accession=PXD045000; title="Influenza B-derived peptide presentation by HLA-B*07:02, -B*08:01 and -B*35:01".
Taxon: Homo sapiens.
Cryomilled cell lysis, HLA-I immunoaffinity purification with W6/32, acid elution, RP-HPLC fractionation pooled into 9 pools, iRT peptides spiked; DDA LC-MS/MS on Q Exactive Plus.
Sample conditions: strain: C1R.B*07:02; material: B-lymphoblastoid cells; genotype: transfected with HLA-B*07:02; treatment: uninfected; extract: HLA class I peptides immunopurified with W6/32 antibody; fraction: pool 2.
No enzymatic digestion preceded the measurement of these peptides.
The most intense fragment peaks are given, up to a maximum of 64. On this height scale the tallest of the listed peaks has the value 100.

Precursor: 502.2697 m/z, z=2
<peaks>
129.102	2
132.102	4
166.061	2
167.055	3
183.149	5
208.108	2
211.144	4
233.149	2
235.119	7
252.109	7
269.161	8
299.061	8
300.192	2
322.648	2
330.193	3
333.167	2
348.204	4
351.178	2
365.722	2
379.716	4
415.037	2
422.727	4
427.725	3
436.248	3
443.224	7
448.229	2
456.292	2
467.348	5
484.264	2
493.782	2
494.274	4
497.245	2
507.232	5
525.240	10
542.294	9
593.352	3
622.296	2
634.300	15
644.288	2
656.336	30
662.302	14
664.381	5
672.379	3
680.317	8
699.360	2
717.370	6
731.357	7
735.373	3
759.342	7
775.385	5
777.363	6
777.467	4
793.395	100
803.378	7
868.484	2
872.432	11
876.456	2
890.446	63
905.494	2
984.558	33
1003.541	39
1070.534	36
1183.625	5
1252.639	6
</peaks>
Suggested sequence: LPHNVSSHL [99%]
Monoisotopic mass: 1002.5247 Da
Error: +0.2 ppm
Cleavages seen: 7 of 8
Species: Homo sapiens
Observed mass: 1002.525 Da
Order taken from the database: none
Interpreted peaks:
<peaks>
129.102	2 n/a
132.102	4 y1
166.061	2 n/a
167.055	3 n/a
183.149	5 a2
208.108	2 n/a
211.144	4 b2
233.149	2 n/a
235.119	7 internal PH
252.109	7 internal HN
269.161	8 y2
299.061	8 n/a
300.192	2 n/a
322.648	2 n/a
330.193	3 b3-H2O
333.167	2 n/a
348.204	4 b3
351.178	2 internal HNV
365.722	2 n/a
379.716	4 n/a
415.037	2 n/a
422.727	4 n/a
427.725	3 n/a
436.248	3 n/a
443.224	7 y4
448.229	2 internal PHNV
456.292	2 n/a
467.348	5 n/a
484.264	2 n/a
493.782	2 n/a
494.274	4 n/a
497.245	2 n/a
507.232	5 n/a
525.240	10 n/a
542.294	9 y5
593.352	3 n/a
622.296	2 internal PHNVSS
634.300	15 n/a
644.288	2 n/a
656.336	30 y6
662.302	14 n/a
664.381	5 n/a
672.379	3 n/a
680.317	8 n/a
699.360	2 n/a
717.370	6 b7-H2O
731.357	7 n/a
735.373	3 b7
759.342	7 n/a
775.385	5 y7-H2O
777.363	6 n/a
777.467	4 n/a
793.395	100 y7
803.378	7 n/a
868.484	2 n/a
872.432	11 b8
876.456	2 n/a
890.446	63 y8
905.494	2 n/a
984.558	33 n/a
1003.541	39 n/a
1070.534	36 n/a
1183.625	5 n/a
1252.639	6 n/a
</peaks>